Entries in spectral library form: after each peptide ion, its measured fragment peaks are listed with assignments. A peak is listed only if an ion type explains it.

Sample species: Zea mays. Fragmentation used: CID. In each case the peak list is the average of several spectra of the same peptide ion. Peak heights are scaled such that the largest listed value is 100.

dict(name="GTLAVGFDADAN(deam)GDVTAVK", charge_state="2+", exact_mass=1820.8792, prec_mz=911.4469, peak_list=[
    (254.145, 32.3, "b3-H2O"),
    (343.191, 100.0, "b4"),
    (414.265, 44.0, "a5"),
    (418.258, 30.6, "y4"),
    (424.249, 40.4, "b5-H2O"),
    (442.258, 94.9, "b5"),
    (481.268, 25.1, "b6-H2O"),
    (499.280, 36.0, "b6"),
    (618.351, 28.1, "a7"),
    (628.335, 35.5, "b7-H2O"),
    (646.347, 53.0, "b7"),
    (689.373, 32.9, "y7"),
    (740.344, 51.9, "y15²⁺"),
    (761.363, 59.3, "b8"),
    (775.860, 42.3, "y16²⁺"),
    (804.399, 75.0, "y8"),
    (832.407, 38.4, "b9"),
    (875.436, 54.9, "y9"),
    (902.427, 37.2, "prec-H2O²⁺"),
    (990.464, 54.1, "y10"),
    (1061.497, 43.0, "y11"),
    (1176.525, 67.9, "y12"),
    (1323.593, 29.6, "y13"),
    (1380.612, 82.1, "y14")
])
How sure: 99%